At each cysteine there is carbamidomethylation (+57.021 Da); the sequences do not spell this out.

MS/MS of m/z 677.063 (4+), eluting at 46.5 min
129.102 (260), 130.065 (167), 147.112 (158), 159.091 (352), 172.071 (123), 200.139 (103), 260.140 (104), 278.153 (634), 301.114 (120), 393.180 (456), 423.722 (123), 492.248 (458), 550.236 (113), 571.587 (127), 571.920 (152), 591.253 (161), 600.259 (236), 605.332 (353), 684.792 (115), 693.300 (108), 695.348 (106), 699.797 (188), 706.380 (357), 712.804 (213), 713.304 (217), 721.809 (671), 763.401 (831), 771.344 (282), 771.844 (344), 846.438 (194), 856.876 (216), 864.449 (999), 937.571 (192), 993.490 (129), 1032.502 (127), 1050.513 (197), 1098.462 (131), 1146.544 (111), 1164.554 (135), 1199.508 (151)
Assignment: AKHTQENCETWGVNGETGTLVDMK
P(correct): 0.99
Close rivals: none
Elemental formula: C112H177N33O41S2; Monoisotopic mass: 2704.2221 Da; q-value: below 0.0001; Organism: Homo sapiens; Order not fixed by the main ion series: A1-K2, H3-E6, N7-E9
Interpreted peaks:
- y1-H2O, 129.102
- y1, 147.112
- imm(W), 159.091
- NG internal, 172.071
- b2, 200.139
- y2-H2O, 260.140
- y2, 278.153
- NGE internal, 301.114
- y3, 393.180
- y8-H2O^2, 423.722
- y4, 492.248
- b15^3, 571.587
- b15^3+i, 571.920
- b10-H2O^2, 591.253
- b10^2, 600.259
- y5, 605.332
- b11^2, 693.300
- b6, 695.348
- y6, 706.380
- b12-H2O^2, 712.804
- b12-H2O^2+i, 713.304
- b12^2, 721.809
- y7, 763.401
- b13^2, 771.344
- b13^2+i, 771.844
- y8-H2O, 846.438
- b15^2, 856.876
- y8, 864.449
- y9, 993.490
- y10-H2O, 1032.502
- y10, 1050.513
- b9, 1098.462
- y11-H2O, 1146.544
- y11, 1164.554
- b10, 1199.508

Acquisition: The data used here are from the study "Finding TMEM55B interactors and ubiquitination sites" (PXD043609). Taxonomy: Homo sapiens. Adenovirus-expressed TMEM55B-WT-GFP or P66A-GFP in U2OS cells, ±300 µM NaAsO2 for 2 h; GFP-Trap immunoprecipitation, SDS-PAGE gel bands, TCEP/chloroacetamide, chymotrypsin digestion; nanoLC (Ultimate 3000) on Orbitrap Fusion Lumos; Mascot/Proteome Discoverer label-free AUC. Conditions of this sample: strain: U2OS; material: cells; genotype: overexpression of TMEM55B-GFP; extract: GFP immunoprecipitation, gel bands. Acquisition: HCD on Orbitrap Fusion Lumos.